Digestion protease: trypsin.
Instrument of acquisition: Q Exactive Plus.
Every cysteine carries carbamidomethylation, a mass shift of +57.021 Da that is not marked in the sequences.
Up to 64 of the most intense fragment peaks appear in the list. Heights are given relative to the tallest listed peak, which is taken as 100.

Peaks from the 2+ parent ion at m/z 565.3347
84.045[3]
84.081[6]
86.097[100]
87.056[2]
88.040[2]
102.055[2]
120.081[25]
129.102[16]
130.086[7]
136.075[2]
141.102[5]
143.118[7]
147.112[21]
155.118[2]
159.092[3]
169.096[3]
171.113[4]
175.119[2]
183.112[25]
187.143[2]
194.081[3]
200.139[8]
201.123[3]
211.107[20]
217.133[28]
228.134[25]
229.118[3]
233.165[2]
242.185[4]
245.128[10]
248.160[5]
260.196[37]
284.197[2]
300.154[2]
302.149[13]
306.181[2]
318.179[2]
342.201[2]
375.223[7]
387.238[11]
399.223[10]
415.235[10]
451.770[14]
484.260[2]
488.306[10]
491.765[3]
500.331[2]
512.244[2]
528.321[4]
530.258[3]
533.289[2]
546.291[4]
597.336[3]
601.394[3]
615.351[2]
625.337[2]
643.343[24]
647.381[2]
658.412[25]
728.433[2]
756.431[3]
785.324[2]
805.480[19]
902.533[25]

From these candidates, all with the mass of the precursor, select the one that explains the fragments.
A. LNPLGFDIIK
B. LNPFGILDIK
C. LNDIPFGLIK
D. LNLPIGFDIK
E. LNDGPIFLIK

It's B: LNPFGILDIK. A count of matched b and y ions gives 7 for A, 10 for B, 5 for C, 6 for D and 5 for E.

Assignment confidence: confident
Labelled peaks:
  84.081 imm. K-NH3
  86.097 imm. L/I
  87.056 imm. N
  88.040 imm. D
  120.081 imm. F
  129.102 y1-H2O+
  130.086 y1-NH3+
  143.118 internal-GI-CO
  147.112 y1+
  171.113 internal-GI
  200.139 a2+
  201.123 internal-LD-CO
  211.107 b2-NH3+
  217.133 internal-PF-CO
  228.134 b2+
  229.118 internal-LD
  242.185 y2-H2O+
  245.128 internal-PF
  260.196 y2+
  284.197 internal-GIL
  302.149 internal-PFG
  318.179 internal-FGI
  342.201 internal-ILD
  375.223 y3+
  399.223 internal-GILD
  415.235 internal-PFGI
  451.770 y8++
  488.306 y4+
  512.244 b5-NH3+
  528.321 internal-PFGIL
  601.394 y5+
  625.337 b6-NH3+
  643.343 internal-PFGILD
  658.412 y6+
  805.480 y7+
  902.533 y8+